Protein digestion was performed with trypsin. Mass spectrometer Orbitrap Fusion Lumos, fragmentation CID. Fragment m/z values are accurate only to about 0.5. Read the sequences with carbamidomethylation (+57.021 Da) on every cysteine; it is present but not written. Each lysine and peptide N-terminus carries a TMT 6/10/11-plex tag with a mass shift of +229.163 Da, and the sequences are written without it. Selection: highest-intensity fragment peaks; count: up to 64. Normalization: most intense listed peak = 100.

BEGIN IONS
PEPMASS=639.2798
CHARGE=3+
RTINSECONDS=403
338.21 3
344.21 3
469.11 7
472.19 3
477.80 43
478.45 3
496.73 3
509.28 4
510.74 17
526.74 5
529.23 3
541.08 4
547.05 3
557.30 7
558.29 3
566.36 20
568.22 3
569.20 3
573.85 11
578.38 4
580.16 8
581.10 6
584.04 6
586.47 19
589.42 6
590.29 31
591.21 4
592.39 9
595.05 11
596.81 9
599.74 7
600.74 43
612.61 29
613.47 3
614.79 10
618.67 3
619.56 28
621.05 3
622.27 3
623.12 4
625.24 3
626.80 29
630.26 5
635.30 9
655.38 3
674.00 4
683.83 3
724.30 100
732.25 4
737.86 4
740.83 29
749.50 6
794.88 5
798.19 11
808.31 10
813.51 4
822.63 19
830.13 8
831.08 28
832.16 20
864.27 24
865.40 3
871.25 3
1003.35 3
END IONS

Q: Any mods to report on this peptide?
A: Modified: yes (phosphorylation on S9).

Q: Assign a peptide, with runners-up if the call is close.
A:
  NQGGYDRYS(ph)GGNYR (0.99)

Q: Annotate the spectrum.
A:
b(11)-H2O^2 or b(11)-NH3^2	724.30
y(8)-H3PO4^2	477.80
b(12)-H3PO4^2	740.83
b(9)-H3PO4^2	626.80
y(5)	566.36
b(4)	586.47
b(13)-H3PO4^2	822.63
b(7)^2	510.74
y(6)-H3PO4	635.30
b(8)^2	592.39
b(5)	749.50
y(8)^2	526.74
y(12)-H3PO4^2	674.00
y(4)	509.28
y(13)-H3PO4^2	737.86
b(11)-H3PO4^2	683.83
b(1)	344.21
b(3)	529.23
y(2)	338.21
b(10)-H3PO4^2	655.38

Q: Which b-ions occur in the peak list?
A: b1, b3, b4, b5, b7 and b8.

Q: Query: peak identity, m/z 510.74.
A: Peak at m/z 510.74, assigned b(7)^2: the first 7 residues (NQGGYDR), charge 2+.

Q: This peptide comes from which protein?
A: RNA-binding protein 3 (RBM3, P98179), residues 139 to 152.

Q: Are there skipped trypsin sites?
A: The missed-cleavage count is 1, with no cut after R7.